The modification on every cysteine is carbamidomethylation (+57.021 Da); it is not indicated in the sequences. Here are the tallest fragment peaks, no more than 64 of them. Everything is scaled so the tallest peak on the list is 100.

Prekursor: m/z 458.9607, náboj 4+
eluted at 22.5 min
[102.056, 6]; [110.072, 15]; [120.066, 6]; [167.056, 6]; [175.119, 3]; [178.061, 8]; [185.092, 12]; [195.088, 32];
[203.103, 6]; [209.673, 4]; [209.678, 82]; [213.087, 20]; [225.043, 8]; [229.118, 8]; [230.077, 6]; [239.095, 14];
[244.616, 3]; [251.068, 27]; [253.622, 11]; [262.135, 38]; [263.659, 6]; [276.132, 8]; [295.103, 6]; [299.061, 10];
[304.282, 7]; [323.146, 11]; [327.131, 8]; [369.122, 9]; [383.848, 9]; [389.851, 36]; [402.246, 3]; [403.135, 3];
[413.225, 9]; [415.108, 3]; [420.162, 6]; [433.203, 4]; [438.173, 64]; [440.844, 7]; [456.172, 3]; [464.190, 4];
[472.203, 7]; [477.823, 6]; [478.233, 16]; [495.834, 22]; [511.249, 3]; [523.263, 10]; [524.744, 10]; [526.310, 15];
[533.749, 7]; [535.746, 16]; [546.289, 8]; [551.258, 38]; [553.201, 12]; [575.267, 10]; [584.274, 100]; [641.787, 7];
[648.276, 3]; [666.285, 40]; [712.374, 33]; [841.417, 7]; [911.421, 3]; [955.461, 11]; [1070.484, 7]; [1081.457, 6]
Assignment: GHQDLDPDNEGELRHT - near certain
Modifications: none | Molecular formula: C74H113N25O30 | Calculated monoisotopic mass: 1831.8085 Da | Intensity explained: 62% | Organism: Homo sapiens
Identified fragments:
[102.056, 6] y1-H2O; [110.072, 15] immonium H; [120.066, 6] y1; [167.056, 6] ?; [175.119, 3] ?; [178.061, 8] ?; [185.092, 12] internal DP-CO; [195.088, 32] b2;
[203.103, 6] ?; [209.673, 4] ?; [209.678, 82] ?; [213.087, 20] internal DP; [225.043, 8] ?; [229.118, 8] internal DL; [230.077, 6] internal DN; [239.095, 14] ?;
[244.616, 3] ?; [251.068, 27] ?; [253.622, 11] ?; [262.135, 38] ?; [263.659, 6] y4++; [276.132, 8] b5++; [295.103, 6] ?; [299.061, 10] ?;
[304.282, 7] ?; [323.146, 11] b3; [327.131, 8] internal PDN; [369.122, 9] ?; [383.848, 9] ?; [389.851, 36] y10+++; [402.246, 3] ?; [403.135, 3] ?;
[413.225, 9] y3; [415.108, 3] ?; [420.162, 6] b4-H2O; [433.203, 4] ?; [438.173, 64] b4; [440.844, 7] ?; [456.172, 3] internal PDNE; [464.190, 4] ?;
[472.203, 7] internal QDLD; [477.823, 6] ?; [478.233, 16] y8++; [495.834, 22] ?; [511.249, 3] ?; [523.263, 10] a5; [524.744, 10] ?; [526.310, 15] y4;
[533.749, 7] ?; [535.746, 16] y9++; [546.289, 8] ?; [551.258, 38] b5; [553.201, 12] ?; [575.267, 10] y10-H2O++; [584.274, 100] y10++; [641.787, 7] y11++;
[648.276, 3] b6-H2O; [666.285, 40] b6; [712.374, 33] y6; [841.417, 7] y7; [911.421, 3] ?; [955.461, 11] y8; [1070.484, 7] y9; [1081.457, 6] ?

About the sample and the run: Source organism: Homo sapiens. Conditions of this sample: strain: U2OS; material: cells; extract: SUMO-modified peptides enriched; method: Q Exactive HF, fractionated; fraction: fraction 0. Fragmentation was carried out by HCD.